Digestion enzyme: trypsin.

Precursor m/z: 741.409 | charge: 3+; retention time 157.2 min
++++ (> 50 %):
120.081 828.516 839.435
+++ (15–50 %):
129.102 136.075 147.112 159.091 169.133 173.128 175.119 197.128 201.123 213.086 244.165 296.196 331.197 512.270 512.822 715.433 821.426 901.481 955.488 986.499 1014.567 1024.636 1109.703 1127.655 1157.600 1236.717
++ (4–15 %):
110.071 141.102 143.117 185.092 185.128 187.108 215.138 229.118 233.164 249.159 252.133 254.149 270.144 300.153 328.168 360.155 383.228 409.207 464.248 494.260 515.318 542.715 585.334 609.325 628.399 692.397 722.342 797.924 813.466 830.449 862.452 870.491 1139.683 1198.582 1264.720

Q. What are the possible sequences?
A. PATLEPMVFPDPVISIAVTPK
Est. probability: 0.99
Could also be: n/a

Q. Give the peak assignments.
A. immonium F at 120.081, y8 at 828.516, b8 at 839.435, b5 at 512.270, y10 at 1024.636, internal PD at 213.086, y12 at 1236.717, internal PV-CO at 169.133, internal PV at 197.128, y7 at 715.433, y10²⁺ at 512.822, internal IS at 201.123, y1-H2O at 129.102, y2 at 244.165, y1 at 147.112, b9 at 986.499, internal IS-CO at 173.128, b8-H2O at 821.426, internal TL at 215.138, y5 at 515.318, b6 at 609.325, internal PMV at 328.168, internal PD-CO at 185.092, b5-H2O at 494.260, y6 at 628.399, internal FPD at 360.155, a2 at 141.102, y5-H2O²⁺ at 249.159, internal PDPV at 409.207, b11 at 1198.582, y13²⁺ at 692.397, b4 at 383.228, b3-H2O at 252.133, internal IA at 185.128, b3 at 270.144

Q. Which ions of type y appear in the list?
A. y1, y2, y5, y6, y7, y8, y10, y12 and y13.

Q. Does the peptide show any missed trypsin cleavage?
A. No missed cleavages.